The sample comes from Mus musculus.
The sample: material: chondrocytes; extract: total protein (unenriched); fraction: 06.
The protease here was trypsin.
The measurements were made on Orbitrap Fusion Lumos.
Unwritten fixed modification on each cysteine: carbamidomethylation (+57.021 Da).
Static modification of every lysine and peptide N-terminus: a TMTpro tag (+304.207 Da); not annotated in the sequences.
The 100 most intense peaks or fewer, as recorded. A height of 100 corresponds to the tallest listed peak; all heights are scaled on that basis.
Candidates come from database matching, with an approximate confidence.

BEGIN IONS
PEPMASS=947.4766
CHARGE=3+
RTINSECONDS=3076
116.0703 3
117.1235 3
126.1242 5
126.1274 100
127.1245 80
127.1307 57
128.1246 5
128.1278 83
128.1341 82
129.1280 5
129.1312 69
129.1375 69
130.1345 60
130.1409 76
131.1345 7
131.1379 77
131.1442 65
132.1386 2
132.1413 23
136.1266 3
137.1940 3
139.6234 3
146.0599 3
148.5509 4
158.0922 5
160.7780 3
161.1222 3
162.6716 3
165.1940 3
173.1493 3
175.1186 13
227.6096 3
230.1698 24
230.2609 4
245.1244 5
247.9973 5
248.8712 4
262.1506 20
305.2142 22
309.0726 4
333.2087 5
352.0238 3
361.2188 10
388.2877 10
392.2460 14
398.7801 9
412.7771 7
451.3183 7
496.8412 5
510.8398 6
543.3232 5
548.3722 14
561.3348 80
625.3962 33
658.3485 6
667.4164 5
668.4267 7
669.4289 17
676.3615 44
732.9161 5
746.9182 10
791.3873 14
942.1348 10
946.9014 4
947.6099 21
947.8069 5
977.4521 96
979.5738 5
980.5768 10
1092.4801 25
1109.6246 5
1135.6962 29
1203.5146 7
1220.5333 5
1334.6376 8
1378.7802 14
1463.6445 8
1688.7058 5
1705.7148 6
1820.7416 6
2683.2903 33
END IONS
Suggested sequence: SKPVDENNQQDGEDDSLVSR (confidence 99%)
Mods: only the fixed ones; Intensity explained: 81%; Protein's organism: Mus musculus; Order not fixed by the main ion series: P3-V4, E6-N7, G12-E13, S16-L17
Labelled peaks:
175.1186	y(1) +R
262.1506	y(2) +S
361.2188	y(3) +V
561.3348	y(5) +SL
676.3615	y(6) +D
791.3873	y(7) +D
977.4521	y(9) +GE
1092.4801	y(10) +D
1220.5333	y(11) +Q
1705.7148	y(15)
1820.7416	y(16) +D
392.2460	b(1) +S
412.7771	b(2)^2 +K
510.8398	b(4)^2 +PV
1135.6962	b(5) +D
1378.7802	b(7) +EN
746.9182	b(8)^2 +N
158.0922	y(1)-NH3
245.1244	y(2)-NH3
543.3232	y(5)-H2O
658.3485	y(6)-H2O
1203.5146	y(11)-NH3
1688.7058	y(15)-NH3
305.2142	whole tag
126.1242	tag reporter
126.1274	tag reporter
127.1245	tag reporter
127.1307	tag reporter
128.1246	tag reporter
128.1278	tag reporter
128.1341	tag reporter
129.1280	tag reporter
129.1312	tag reporter
129.1375	tag reporter
130.1345	tag reporter
130.1409	tag reporter
131.1345	tag reporter
131.1379	tag reporter
131.1442	tag reporter
132.1386	tag reporter
132.1413	tag reporter